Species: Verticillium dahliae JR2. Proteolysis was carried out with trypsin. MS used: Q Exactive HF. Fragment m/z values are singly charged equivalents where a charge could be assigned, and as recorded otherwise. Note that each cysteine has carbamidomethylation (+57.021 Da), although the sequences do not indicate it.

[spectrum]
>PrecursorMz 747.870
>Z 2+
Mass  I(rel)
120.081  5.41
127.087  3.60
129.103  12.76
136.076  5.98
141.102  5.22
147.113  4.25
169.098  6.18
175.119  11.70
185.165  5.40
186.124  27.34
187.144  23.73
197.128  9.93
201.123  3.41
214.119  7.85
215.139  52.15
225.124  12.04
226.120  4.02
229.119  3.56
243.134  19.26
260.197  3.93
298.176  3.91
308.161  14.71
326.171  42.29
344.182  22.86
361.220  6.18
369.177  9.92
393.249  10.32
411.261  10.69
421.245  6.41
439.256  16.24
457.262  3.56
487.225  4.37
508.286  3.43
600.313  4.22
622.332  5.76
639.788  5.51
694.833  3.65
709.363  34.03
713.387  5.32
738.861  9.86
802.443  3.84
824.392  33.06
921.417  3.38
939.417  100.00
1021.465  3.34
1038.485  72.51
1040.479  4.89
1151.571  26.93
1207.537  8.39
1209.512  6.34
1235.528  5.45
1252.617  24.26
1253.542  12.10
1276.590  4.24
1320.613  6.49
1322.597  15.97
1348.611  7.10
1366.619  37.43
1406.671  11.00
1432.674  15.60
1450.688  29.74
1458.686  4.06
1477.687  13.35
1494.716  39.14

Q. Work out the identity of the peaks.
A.
ion	m/z
imm F	120.081
y1	175.119
a2	215.139
b2-H2O	225.124
b2	243.134
b3-H2O	326.171
b3	344.182
y3	361.220
b4-H2O	439.256
b4	457.262
y4	508.286
y5	622.332
y6	709.363
y7	824.392
y8	939.417
y9-NH3	1021.465
y9	1038.485
y10	1151.571
y11	1252.617

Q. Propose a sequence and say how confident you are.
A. {"ELTLVDDSNFSVR": 0.90}

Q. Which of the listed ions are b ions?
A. b2, b3 and b4.